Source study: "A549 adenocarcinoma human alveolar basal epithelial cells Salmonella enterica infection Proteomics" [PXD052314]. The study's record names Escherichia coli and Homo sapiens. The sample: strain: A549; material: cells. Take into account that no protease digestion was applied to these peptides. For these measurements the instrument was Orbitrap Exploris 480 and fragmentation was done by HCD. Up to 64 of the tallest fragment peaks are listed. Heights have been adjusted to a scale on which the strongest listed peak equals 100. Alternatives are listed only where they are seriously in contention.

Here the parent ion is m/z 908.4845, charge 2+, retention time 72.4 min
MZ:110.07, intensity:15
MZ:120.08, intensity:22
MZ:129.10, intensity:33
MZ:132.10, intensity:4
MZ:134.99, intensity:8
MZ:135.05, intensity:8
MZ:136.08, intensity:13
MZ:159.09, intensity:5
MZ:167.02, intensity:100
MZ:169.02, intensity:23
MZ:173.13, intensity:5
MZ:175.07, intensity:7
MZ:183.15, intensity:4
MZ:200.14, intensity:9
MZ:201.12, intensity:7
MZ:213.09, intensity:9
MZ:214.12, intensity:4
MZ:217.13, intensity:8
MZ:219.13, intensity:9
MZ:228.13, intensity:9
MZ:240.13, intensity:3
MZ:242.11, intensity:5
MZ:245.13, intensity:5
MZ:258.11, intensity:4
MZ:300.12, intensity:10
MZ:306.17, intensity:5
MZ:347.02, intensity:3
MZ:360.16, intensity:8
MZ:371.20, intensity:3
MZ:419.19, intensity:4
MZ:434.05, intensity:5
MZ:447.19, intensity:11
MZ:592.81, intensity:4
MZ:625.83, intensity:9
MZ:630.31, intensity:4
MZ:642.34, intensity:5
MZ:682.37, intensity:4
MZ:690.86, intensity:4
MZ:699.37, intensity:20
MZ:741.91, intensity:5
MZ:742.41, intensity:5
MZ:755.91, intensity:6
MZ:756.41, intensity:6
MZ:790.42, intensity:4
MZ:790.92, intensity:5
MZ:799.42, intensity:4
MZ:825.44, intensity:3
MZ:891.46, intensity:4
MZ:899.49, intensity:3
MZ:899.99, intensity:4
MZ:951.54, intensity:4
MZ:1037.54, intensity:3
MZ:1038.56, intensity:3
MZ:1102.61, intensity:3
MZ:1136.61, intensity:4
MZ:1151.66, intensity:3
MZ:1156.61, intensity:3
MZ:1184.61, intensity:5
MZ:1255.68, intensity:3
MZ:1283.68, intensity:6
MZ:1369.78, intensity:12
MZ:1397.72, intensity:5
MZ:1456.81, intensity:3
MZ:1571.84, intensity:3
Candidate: FPDSPGLNRTVVNISSL
Certainty: confident
Chemical formula: C80H130N22O26
Theoretical neutral mass: 1814.9527 Da
Mass error: +1.0 ppm
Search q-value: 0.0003
Protein match: Sepiapterin reductase (SPR, P35270)
Residues: 142-158
Interpreted peaks: immonium F at 120.08; y1 at 132.10; y2-H2O at 201.12; a2 at 217.13; y2 at 219.13; int SPG at 242.11; b2 at 245.13; int PDS at 300.12; y3 at 306.17; b3 at 360.16; a4 at 419.19; b4 at 447.19; b11++ at 592.81; b12++ at 642.34; b13-NH3++ at 690.86; b13++ at 699.37; b14++ at 755.91; b14++ iso1 at 756.41; b15-H2O++ at 790.42; b15-NH3++ at 790.92; b15++ at 799.42; precursor-H2O++ at 899.49; precursor-H2O++ iso1 at 899.99; y10 at 1102.61; b11 at 1184.61; a12 at 1255.68; b12 at 1283.68; y13 at 1369.78; b13 at 1397.72; y14 at 1456.81; y15 at 1571.84